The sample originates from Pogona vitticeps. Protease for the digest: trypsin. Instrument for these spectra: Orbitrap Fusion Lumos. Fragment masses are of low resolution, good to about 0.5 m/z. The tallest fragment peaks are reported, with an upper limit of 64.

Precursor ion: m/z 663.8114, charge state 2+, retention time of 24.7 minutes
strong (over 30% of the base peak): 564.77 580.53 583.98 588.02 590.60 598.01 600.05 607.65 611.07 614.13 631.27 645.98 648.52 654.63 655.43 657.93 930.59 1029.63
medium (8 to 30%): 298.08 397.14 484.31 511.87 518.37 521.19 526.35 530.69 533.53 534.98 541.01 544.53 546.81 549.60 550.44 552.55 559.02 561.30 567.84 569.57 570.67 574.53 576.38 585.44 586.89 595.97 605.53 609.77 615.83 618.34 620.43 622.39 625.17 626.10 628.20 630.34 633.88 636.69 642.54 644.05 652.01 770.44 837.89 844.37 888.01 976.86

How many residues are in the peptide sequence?
Residue count: 10.

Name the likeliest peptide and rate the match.
C[+57.0215]HVC[+57.0215]KTQHTR, probability 0.99

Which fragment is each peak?
298.08 [b2]; 397.14 [b3]; 583.98 [y9++]; 642.54 [y5]; 654.63 [p-H2O++]; 770.44 [y6]; 930.59 [y7]; 1029.63 [y8]

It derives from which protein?
Dickkopf-related protein 3 (DKK3, A0ABM5F8Y1), residues 171 to 180.

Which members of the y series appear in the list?
y5, y6, y7, y8 and y9.